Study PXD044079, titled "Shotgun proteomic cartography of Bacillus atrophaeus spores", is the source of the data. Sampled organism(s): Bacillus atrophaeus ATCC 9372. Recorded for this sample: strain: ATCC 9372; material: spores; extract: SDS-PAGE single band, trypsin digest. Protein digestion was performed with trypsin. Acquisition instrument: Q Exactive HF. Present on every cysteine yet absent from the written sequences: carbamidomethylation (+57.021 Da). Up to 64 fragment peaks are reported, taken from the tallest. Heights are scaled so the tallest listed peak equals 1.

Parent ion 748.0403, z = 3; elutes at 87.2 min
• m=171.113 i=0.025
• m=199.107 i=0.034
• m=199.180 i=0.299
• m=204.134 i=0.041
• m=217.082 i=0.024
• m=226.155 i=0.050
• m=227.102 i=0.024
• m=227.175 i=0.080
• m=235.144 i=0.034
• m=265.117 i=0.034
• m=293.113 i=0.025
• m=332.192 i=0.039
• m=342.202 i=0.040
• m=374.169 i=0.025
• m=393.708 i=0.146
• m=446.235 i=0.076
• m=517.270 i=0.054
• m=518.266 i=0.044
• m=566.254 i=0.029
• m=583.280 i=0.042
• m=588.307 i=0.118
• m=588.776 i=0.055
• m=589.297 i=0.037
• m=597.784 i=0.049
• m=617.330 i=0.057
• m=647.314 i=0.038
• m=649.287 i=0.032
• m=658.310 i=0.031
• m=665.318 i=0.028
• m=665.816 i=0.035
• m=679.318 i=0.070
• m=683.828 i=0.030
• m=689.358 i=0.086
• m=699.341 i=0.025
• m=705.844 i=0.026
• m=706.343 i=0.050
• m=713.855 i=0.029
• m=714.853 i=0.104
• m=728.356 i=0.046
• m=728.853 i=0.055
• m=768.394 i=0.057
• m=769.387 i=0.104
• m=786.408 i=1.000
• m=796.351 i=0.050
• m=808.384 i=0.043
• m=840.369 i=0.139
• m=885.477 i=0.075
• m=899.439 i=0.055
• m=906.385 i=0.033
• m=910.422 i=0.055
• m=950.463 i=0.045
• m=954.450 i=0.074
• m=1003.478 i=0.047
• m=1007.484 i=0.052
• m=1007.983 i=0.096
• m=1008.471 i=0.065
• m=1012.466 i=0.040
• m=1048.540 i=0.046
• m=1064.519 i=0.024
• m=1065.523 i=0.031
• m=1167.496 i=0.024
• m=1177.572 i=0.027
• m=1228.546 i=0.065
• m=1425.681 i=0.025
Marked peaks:
m/z 204.134: y2 +GK
m/z 332.192: y3 +Q
m/z 446.235: y4 +N
m/z 517.270: y5 +A
m/z 588.307: y6 +A
m/z 689.358: y7 +T
m/z 786.408: y8 +P
m/z 393.708: y8^2
m/z 885.477: y9 +V
m/z 1048.540: y10 +Y
m/z 1177.572: y11 +E
m/z 589.297: y11^2
m/z 1008.471: y18^2
m/z 227.175: b2 +LI
m/z 342.202: b3 +D
m/z 840.369: b7
m/z 1065.523: b9 +PK
m/z 597.784: b10^2 +E
m/z 679.318: b11^2 +Y
m/z 728.853: b12^2 +V
m/z 768.394: y8-18
m/z 769.387: y8-17
m/z 588.776: b10-18^2
m/z 199.180: a2
m/z 171.113: int(TP-28)
m/z 199.107: int(TP)
m/z 217.082: int(DT)
m/z 226.155: int(PK)
m/z 265.117: int(EY-28)
m/z 293.113: int(EY)
m/z 583.280: int(PTAANQ)
m/z 617.330: int(PKEYV)
Proposed peptide: LIDTPEFPKEYVPTAANQGK with an aluminium ion in place of three protons (+23.958 Da); the site is not settled (fairly high, 90%)
From protein: Oxidoreductase (BATR1942_16265, A0ABM5M227)
Residues: 115-134
Protein's organism: Bacillus atrophaeus
Measured neutral mass: 2241.099 Da